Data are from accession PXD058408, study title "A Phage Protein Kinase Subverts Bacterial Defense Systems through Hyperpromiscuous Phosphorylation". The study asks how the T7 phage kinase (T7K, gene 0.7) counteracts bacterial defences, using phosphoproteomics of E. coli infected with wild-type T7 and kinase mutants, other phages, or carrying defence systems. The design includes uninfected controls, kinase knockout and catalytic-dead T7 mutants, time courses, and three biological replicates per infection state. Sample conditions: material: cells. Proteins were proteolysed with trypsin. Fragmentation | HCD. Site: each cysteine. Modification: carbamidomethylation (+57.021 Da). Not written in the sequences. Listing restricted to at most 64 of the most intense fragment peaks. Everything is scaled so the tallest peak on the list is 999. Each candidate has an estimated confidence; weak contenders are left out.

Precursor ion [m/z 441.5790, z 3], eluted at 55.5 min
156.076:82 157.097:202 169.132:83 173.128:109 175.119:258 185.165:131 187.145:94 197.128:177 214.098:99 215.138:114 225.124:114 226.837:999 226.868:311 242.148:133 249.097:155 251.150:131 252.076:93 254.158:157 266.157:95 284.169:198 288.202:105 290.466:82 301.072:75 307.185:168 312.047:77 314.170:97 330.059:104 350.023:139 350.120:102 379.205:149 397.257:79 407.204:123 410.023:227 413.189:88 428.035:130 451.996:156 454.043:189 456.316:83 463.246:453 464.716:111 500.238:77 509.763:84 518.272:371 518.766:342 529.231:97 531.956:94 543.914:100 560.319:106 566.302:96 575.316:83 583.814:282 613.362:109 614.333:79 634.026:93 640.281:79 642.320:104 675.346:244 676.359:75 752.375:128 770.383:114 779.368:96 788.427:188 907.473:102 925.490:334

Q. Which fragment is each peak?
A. 284.169 y2 | 397.257 y3 | 560.319 y4 | 675.346 y5 | 788.427 y6 | 925.490 y7 | 463.246 y7(2+) | 583.814 y9(2+) | 157.097 b2 | 907.473 y7-H2O | 518.766 y8-NH3(2+) | 575.316 y9-NH3(2+) | 518.272 b5-NH3 | 379.205 int(IQH)

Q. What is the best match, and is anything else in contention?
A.
* GVIQHLDYLHK [confident]

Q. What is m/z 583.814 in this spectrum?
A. Peak at m/z 583.814, assigned y9(2+): the last 9 residues (IQHLDYLHK), charge 2+.

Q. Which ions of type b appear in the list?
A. b2.